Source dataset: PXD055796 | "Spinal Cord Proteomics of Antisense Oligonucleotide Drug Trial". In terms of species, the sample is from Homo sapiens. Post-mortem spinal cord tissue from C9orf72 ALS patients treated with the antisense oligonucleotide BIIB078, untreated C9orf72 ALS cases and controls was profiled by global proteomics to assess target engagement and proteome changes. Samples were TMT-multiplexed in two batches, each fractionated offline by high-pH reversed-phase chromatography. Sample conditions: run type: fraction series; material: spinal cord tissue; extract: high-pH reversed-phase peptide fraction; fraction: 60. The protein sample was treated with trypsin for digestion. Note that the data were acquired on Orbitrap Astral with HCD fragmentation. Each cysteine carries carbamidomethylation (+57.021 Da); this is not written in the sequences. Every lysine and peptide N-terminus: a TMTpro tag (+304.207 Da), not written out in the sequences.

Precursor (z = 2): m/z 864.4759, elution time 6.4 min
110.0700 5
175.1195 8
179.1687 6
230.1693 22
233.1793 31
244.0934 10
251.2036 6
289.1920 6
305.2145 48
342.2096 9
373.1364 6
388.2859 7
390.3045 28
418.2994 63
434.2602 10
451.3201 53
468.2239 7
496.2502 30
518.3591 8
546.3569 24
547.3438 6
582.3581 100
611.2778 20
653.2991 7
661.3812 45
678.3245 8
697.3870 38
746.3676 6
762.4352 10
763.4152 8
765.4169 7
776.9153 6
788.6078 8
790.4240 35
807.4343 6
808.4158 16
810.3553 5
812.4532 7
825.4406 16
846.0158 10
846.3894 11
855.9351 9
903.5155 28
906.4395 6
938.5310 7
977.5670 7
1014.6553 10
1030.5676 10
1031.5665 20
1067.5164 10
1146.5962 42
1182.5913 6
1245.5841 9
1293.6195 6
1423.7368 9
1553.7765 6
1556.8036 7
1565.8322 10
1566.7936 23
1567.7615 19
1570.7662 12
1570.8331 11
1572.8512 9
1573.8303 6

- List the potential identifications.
  ENLELQARGTHR
Certainty: 98%

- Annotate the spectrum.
  imm. H	110.0700
y1	175.1195
cleaved tag	305.2145
b1	434.2602
b3	661.3812
y6	697.3870
a4	762.4352
b4	790.4240
y7-H2O	807.4343
y7-NH3	808.4158
y7	825.4406
b5	903.5155
y8	938.5310
b6	1031.5665

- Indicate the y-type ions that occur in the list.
  y1, y6, y7 and y8.

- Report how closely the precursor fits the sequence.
  Calc. m/z 864.4772, error -1.5 ppm.

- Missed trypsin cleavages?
  The missed-cleavage count is 1, with no cut after R8.